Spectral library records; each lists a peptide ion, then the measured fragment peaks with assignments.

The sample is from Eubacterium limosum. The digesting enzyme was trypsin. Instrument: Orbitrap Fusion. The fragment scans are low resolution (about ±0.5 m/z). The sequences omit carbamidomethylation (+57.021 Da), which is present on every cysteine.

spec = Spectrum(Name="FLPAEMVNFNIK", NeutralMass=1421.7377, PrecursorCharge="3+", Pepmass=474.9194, MZ=[233.18, 261.22, 262.12, 318.33, 345.43, 359.39, 367.69, 368.52, 380.99, 385.81, 387.36, 394.85, 395.69, 433.23, 439.63, 441.74, 443.06, 444.51, 448.30, 451.51, 452.26, 453.36, 454.34, 456.34, 457.07, 459.11, 459.96, 460.74, 462.43, 463.47, 465.44, 466.67, 467.52, 468.58, 469.34, 521.32, 522.16, 528.31, 530.50, 533.47, 536.15, 558.30, 559.34, 566.27, 573.19, 574.13, 575.20, 580.05, 582.02, 582.86, 598.06, 612.36, 635.35, 636.31, 637.34, 638.93, 689.36, 690.36, 691.32, 717.48, 734.61, 735.49, 736.41, 788.44], intensity=[18, 17, 4, 10, 12, 4, 10, 5, 5, 6, 4, 57, 5, 9, 6, 8, 3, 5, 6, 14, 7, 10, 3, 5, 10, 7, 4, 7, 8, 8, 13, 9, 5, 8, 4, 16, 7, 4, 4, 3, 5, 20, 3, 4, 9, 10, 3, 9, 100, 13, 3, 3, 59, 32, 6, 10, 50, 19, 4, 4, 8, 6, 6, 6], annotation=["a2", "b2", "", "y5++", "b6++", "", "y6++", "", "", "", "", "b7++", "", "y7++", "", "", "", "", "", "", "", "", "", "", "", "", "", "", "", "", "", "", "", "", "", "y4", "y4 iso1", "", "", "y9++", "", "b5", "b5 iso1", "", "", "", "", "", "y10++", "", "", "", "y5", "y5 iso1", "", "", "b6", "b6 iso1", "", "", "", "", "", "b7"])
Chance of being right: 0.99

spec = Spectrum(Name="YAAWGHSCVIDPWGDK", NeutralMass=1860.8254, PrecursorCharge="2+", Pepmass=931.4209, MZ=[392.33, 456.26, 584.31, 602.30, 603.36, 704.44, 717.23, 718.27, 763.79, 773.42, 778.74, 783.33, 786.52, 788.74, 815.01, 830.29, 842.61, 859.37, 861.55, 879.86, 887.54, 890.50, 891.55, 894.53, 896.29, 897.38, 898.54, 899.44, 900.97, 903.83, 905.52, 908.69, 910.98, 914.25, 915.51, 917.45, 918.31, 920.42, 922.87, 946.76, 975.28, 1092.84, 1094.37, 1128.55, 1145.60, 1146.66, 1150.75, 1155.52, 1156.24, 1157.37, 1170.25, 1176.58, 1200.64, 1201.87, 1242.62, 1260.61, 1261.66, 1262.58, 1313.68, 1370.96, 1371.78, 1469.88, 1470.90, 1471.76], intensity=[10, 10, 11, 92, 30, 8, 10, 10, 16, 11, 9, 40, 10, 12, 20, 11, 10, 8, 9, 58, 8, 21, 9, 12, 100, 33, 21, 15, 17, 10, 11, 17, 17, 23, 8, 8, 9, 17, 34, 10, 8, 12, 16, 10, 29, 17, 8, 67, 28, 9, 17, 19, 18, 17, 16, 89, 52, 11, 13, 10, 10, 14, 9, 9], annotation=["", "", "y5-H2O", "y5", "y5 iso1", "", "y6", "", "", "b7", "", "", "", "", "", "y7", "", "", "", "", "", "", "", "", "", "", "", "", "", "", "", "", "", "", "b8-H2O", "", "", "", "parent-H2O++", "", "", "", "", "", "b10", "b10 iso1", "", "", "", "", "", "y10", "", "", "b11-H2O", "b11", "b11 iso1", "", "y11", "", "", "", "", ""])
Chance of being right: 0.99

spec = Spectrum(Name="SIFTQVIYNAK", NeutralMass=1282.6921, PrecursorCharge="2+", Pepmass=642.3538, MZ=[332.20, 343.24, 449.26, 495.26, 496.29, 506.30, 542.49, 559.24, 563.71, 577.18, 585.31, 589.43, 602.52, 606.24, 607.12, 608.27, 609.36, 611.35, 615.51, 616.23, 616.89, 618.28, 619.95, 620.90, 621.81, 624.10, 625.22, 629.17, 630.14, 633.09, 633.83, 636.07, 658.36, 659.37, 676.41, 683.50, 707.51, 708.32, 711.77, 730.13, 732.60, 733.51, 734.36, 744.68, 757.59, 759.08, 768.59, 771.49, 772.47, 789.42, 790.37, 796.45, 834.27, 835.52, 849.05, 871.49, 934.55, 936.52, 937.67, 940.54, 952.55, 1066.71, 1083.59, 1084.56], intensity=[30, 16, 10, 70, 16, 17, 100, 12, 9, 12, 9, 18, 16, 16, 33, 54, 10, 10, 49, 97, 42, 9, 29, 39, 19, 21, 18, 9, 22, 82, 64, 9, 15, 11, 19, 18, 32, 16, 10, 13, 9, 13, 12, 10, 16, 12, 9, 31, 12, 33, 9, 18, 13, 26, 12, 9, 14, 22, 13, 10, 19, 21, 38, 21], annotation=["y3", "", "b4", "y4", "y4 iso1", "", "y9++", "b5-H2O", "", "", "", "", "", "", "", "y5", "y5 iso1", "", "", "", "", "", "", "", "", "", "", "", "", "parent-H2O++", "", "", "b6-H2O", "", "b6", "", "y6", "y6 iso1", "", "", "", "", "", "", "", "", "", "b7-H2O", "", "b7", "b7 iso1", "", "", "y7", "", "", "b8-H2O", "y8", "y8 iso1", "", "b8", "", "y9", "y9 iso1"])
Chance of being right: 0.99

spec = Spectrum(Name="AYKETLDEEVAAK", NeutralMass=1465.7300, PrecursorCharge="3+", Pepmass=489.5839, MZ=[207.17, 218.21, 231.23, 235.17, 245.16, 289.25, 330.64, 331.40, 339.96, 344.86, 353.90, 372.41, 381.44, 388.35, 389.38, 397.89, 411.53, 433.65, 436.44, 437.85, 444.37, 453.59, 454.44, 455.22, 461.92, 463.00, 466.52, 469.14, 475.69, 476.57, 478.03, 480.44, 481.46, 483.94, 504.58, 517.39, 518.37, 531.56, 540.31, 540.98, 569.64, 575.48, 587.37, 590.01, 593.37, 594.33, 608.13, 608.97, 616.89, 617.52, 625.59, 646.41, 647.41, 649.88, 674.38, 689.58, 698.67, 706.42, 707.41, 718.39, 719.36, 761.43, 762.43, 821.49], intensity=[33, 8, 8, 17, 7, 21, 10, 10, 68, 17, 28, 8, 53, 30, 8, 28, 46, 17, 10, 10, 6, 7, 10, 7, 9, 13, 10, 7, 15, 7, 25, 8, 6, 10, 8, 39, 13, 8, 9, 8, 8, 9, 16, 8, 16, 8, 34, 11, 100, 99, 10, 36, 20, 60, 9, 8, 24, 29, 13, 12, 6, 64, 29, 10], annotation=["a2", "y2", "", "b2", "", "y3", "", "", "", "b6-H2O++", "b6++", "", "y7++", "y4", "y4 iso1", "", "b7++", "", "", "y8++", "", "", "", "", "", "", "", "", "b8++", "", "", "", "", "parent-H2O+++", "", "y5", "y5 iso1", "", "b9++", "", "", "", "", "b10++", "b5", "b5 iso1", "", "", "y11++", "", "b11++", "y6", "y6 iso1", "", "", "", "y12++", "b6", "b6 iso1", "", "", "y7", "y7 iso1", "b7"])
Chance of being right: 0.99